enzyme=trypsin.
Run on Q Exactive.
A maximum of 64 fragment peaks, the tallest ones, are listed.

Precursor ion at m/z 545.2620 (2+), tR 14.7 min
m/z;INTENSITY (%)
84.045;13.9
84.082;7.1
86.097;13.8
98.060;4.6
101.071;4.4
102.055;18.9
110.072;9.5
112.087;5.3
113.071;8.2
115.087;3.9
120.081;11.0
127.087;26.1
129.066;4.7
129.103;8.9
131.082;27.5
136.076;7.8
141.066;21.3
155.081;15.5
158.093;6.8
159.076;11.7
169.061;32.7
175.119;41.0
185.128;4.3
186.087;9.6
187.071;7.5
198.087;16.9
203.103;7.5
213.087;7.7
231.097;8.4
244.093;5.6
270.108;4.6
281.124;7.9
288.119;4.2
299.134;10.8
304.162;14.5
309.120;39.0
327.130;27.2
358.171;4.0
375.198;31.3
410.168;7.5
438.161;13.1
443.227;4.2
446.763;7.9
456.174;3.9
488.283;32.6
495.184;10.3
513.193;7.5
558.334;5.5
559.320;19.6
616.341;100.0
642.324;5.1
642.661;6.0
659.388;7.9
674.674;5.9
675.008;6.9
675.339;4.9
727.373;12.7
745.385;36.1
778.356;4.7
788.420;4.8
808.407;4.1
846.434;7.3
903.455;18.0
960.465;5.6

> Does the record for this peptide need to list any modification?
Negative.

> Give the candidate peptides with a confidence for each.
EGGTEGALAER (confident)

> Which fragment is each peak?
y1 (175.119); y2 (304.162); y3 (375.198); y4 (488.283); y5 (559.320); y6 (616.341); y7 (745.385); y8 (846.434); y9 (903.455); b2 (187.071); b3 (244.093); y1-NH3 (158.093); y3-NH3 (358.171); y7-H2O (727.373); y9-H2O^2 (443.227); b2-H2O (169.061); b4-H2O (327.130); b5-H2O (456.174); b6-H2O (513.193); a1 (102.055); a2 (159.076); int GA-CO (101.071); int GA (129.066); int AL (185.128); int TE-CO (203.103); int TE-H2O (213.087); int TE (231.097); int GTE-H2O (270.108); int GTE (288.119); Imm-E-H2O (84.045); Imm-L/I (86.097); Imm-R-NH3 (112.087)

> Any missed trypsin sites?
No site was missed.

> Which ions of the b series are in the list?
b2 and b3.

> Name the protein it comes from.
Transporter, MotA/TolQ/ExbB proton channel family (MXAN_5753, Q1D0D3), residues 104 to 114.